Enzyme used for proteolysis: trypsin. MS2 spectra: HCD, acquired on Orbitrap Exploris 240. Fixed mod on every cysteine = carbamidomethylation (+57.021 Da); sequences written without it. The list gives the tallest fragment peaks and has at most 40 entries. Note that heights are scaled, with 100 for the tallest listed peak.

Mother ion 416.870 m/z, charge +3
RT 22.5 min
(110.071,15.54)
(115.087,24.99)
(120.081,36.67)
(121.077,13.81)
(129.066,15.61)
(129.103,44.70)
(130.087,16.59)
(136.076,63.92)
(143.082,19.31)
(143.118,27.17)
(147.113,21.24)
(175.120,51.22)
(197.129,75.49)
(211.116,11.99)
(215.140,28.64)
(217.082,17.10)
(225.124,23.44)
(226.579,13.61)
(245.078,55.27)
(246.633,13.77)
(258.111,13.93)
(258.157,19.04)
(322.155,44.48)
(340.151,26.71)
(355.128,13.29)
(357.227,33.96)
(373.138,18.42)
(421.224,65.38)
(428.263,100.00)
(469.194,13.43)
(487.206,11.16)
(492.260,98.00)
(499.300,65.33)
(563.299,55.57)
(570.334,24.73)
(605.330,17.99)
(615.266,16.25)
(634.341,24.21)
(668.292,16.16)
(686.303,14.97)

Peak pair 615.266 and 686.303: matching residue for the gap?
Gap: 71.037 | Match: alanine (A) | Residue mass: 71.037

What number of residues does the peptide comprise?
11 residues.

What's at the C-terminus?
Arginine, symbol R.

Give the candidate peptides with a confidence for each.
ELDEQAAAVM[Oxidation]R (prob. 99%)

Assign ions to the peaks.
428.26 [y4-CH4SO], 492.26 [y4], 421.22 [y3], 499.30 [y5-CH4SO], 563.30 [y5], 245.08 [int. DE], 175.12 [y1], 322.16 [y2], 357.23 [y3-CH4SO], 215.14 [a2], 340.15 [b3-H2O], 115.09 [int. AA-CO], 570.33 [y6-CH4SO], 634.34 [y6], 225.12 [b2-H2O], 143.08 [int. AA], 258.16 [y2-CH4SO], 373.14 [int. DEQ], 217.08 [int. DE-CO], 615.27 [b5], 668.29 [b6-H2O], 686.30 [b6], 258.11 [int. EQ], 246.63 [y4 2+], 469.19 [b4-H2O], 355.13 [int. DEQ-H2O], 211.12 [y3 2+], 487.21 [b4]

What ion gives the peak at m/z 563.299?
The ion y5 gives the peak at m/z 563.299; it corresponds to the last 5 residues (AAVMR), charge 1+.